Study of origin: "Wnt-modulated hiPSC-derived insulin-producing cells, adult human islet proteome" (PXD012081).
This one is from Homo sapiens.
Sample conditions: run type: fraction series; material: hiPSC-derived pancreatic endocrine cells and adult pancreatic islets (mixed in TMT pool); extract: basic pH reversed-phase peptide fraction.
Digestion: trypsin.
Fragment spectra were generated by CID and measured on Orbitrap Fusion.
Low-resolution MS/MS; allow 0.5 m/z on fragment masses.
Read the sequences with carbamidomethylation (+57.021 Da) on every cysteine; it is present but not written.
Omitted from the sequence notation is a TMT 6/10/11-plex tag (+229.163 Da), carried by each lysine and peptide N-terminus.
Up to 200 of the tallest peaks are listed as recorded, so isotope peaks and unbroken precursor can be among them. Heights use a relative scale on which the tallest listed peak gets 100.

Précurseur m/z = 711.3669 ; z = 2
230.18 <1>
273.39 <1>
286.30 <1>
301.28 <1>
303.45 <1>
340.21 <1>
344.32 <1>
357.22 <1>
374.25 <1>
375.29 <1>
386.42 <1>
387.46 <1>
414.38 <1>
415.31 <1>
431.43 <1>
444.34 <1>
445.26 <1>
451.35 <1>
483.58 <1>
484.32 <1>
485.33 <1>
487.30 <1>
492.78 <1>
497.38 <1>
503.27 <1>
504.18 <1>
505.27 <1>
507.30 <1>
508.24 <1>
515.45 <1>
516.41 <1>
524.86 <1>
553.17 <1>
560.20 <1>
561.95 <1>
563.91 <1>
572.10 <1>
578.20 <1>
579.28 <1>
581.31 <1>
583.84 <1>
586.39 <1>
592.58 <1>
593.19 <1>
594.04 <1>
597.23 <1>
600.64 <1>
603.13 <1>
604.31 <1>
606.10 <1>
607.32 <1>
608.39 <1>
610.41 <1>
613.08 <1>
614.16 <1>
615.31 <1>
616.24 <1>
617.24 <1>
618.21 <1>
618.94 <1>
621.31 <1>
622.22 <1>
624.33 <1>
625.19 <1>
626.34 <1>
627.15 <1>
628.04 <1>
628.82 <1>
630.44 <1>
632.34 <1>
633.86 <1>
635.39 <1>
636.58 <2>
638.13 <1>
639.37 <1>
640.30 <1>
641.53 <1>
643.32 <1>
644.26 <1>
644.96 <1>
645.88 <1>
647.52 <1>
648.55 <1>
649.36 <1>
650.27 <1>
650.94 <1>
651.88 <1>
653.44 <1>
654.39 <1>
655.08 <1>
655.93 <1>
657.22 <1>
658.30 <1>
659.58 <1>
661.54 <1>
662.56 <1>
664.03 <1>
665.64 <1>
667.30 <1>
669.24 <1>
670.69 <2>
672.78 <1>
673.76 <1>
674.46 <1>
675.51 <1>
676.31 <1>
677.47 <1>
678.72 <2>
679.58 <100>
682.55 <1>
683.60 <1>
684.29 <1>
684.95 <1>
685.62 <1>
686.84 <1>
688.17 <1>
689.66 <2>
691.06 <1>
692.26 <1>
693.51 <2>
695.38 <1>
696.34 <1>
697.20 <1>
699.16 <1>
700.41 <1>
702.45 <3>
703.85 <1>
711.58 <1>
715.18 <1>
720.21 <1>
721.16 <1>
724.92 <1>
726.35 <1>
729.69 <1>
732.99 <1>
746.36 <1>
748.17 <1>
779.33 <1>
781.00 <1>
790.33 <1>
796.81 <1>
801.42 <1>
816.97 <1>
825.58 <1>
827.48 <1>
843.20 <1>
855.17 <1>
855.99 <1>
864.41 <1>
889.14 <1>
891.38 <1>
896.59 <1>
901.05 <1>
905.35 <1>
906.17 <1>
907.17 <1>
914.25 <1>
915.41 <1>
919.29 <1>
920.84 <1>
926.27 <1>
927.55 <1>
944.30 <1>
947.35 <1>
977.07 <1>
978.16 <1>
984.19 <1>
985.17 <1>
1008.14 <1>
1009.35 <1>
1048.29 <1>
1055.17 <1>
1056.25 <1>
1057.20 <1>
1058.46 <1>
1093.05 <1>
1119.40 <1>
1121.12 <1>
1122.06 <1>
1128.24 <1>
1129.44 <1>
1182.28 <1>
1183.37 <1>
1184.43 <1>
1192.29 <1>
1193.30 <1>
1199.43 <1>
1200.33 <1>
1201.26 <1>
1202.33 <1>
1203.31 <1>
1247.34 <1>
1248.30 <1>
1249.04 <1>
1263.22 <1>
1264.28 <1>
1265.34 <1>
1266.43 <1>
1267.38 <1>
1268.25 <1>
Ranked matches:
1. ALTQM[Oxidation]EEAQR [0.60]
Fragment ions:
| m/z | ion |
|---|---|
| 702.45 | prec-H2O++ |